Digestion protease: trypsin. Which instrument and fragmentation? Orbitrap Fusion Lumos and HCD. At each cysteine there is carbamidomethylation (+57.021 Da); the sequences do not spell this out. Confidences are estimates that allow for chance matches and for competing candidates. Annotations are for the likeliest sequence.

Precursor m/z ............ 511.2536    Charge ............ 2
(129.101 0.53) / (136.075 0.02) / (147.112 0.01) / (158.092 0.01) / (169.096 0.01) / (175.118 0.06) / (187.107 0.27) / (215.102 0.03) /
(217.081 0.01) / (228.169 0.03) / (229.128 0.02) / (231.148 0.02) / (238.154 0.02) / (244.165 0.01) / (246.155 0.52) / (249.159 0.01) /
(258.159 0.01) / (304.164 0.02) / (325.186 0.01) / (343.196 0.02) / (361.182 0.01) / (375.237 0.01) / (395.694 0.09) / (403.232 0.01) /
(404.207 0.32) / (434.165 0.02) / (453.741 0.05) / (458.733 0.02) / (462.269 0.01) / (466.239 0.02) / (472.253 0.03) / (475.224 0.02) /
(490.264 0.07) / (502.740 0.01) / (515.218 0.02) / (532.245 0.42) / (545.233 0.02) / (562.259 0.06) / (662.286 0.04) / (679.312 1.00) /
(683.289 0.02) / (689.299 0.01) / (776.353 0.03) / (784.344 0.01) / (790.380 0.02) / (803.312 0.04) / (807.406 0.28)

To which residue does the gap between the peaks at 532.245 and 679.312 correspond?
The difference is 147.067, which corresponds to phenylalanine (F), residue mass 147.068.

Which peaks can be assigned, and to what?
175.118 (y1); 246.155 (y2); 361.182 (y3); 475.224 (y4); 532.245 (y5); 679.312 (y6); 807.406 (y7); 404.207 (y7(2+)); 453.741 (y8(2+)); 215.102 (b2); 343.196 (b3); 490.264 (b4); 776.353 (b7); 158.092 (y1-NH3); 229.128 (y2-NH3); 515.218 (y5-NH3); 662.286 (y6-NH3); 790.380 (y7-NH3); 395.694 (y7-NH3(2+)); 325.186 (b3-H2O); 472.253 (b4-H2O); 187.107 (a2); 462.269 (a4); 502.740 (prec-NH3(2+)); 228.169 (internal VK); 375.237 (internal VKF); 434.165 (internal FGND)

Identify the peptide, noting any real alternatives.
DVKFGNDAR, very high, 99%

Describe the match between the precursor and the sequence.
The m/z should be 511.2567 in theory, so the error is -6.1 ppm.

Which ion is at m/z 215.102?
The signal at m/z 215.102 is annotated b2: the first 2 residues (DV), charge 1+.